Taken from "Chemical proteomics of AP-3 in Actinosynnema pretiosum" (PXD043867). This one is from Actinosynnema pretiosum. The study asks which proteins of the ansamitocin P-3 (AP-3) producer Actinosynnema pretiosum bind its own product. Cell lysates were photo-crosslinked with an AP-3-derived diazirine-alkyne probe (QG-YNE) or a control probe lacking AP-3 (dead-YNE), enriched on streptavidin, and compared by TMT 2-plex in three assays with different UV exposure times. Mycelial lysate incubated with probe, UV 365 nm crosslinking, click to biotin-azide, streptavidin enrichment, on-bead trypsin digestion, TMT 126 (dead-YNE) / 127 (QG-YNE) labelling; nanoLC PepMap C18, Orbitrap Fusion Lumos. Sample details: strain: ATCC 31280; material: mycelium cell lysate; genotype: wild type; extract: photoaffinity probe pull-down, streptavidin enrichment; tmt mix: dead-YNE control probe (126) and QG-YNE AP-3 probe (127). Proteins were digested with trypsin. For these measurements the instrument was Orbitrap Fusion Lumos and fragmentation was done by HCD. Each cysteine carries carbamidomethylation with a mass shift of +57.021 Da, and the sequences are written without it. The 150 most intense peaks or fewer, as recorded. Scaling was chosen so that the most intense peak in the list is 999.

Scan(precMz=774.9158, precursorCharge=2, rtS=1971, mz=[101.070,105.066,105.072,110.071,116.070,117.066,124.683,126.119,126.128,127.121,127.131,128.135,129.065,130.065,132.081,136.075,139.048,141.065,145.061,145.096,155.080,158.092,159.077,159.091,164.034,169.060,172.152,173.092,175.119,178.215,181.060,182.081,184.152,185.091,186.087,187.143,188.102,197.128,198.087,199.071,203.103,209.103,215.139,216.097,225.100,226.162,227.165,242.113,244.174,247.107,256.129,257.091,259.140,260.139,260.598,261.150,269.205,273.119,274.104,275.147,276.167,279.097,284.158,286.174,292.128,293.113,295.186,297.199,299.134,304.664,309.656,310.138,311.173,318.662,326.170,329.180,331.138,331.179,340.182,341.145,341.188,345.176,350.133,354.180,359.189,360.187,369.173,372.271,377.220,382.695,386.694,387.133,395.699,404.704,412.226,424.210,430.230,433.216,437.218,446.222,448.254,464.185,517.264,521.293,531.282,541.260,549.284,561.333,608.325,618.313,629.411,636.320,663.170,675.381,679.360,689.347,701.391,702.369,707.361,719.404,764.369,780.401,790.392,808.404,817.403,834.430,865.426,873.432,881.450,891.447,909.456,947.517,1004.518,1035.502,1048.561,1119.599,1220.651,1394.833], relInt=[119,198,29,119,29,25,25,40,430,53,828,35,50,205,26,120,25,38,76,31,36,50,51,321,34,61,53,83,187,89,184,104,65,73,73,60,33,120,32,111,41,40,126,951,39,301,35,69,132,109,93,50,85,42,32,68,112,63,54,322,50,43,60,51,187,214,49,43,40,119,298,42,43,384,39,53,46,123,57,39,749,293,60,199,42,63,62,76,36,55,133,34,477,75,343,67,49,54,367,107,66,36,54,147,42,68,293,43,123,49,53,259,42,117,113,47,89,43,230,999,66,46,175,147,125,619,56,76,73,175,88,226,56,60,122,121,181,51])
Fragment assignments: imm Q (101.070) | y1-NH3 (158.092) | y1 (175.119) | a2 (188.102) | b2-H2O (198.087) | b2-NH3 (199.071) | b2 (216.097) | y2-NH3 (259.140) | internal N[Deamidated]GT (274.104) | y2 (276.167) | internal ITA (286.174) | b3-H2O (311.173) | b3 (329.180) | y3-NH3 (360.187) | b4 (430.230) | y4 (448.254) | y5 (561.333) | y7-H2O (701.391) | y7-NH3 (702.369) | y7 (719.404) | y8-NH3 (817.403) | y8 (834.430) | y9 (947.517) | y10 (1048.561) | y11 (1119.599) | y12 (1220.651)
Peptide candidates:
1) SQITATLN[Deamidated]GTLATTR (near certain)
Chemical formula: C64H113N19O25; Calculated monoisotopic mass: 1547.8155 Da; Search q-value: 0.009; Measured neutral mass: 1547.817 Da; Stretches of unproven order: S1-Q2, G9-T10, A12-T13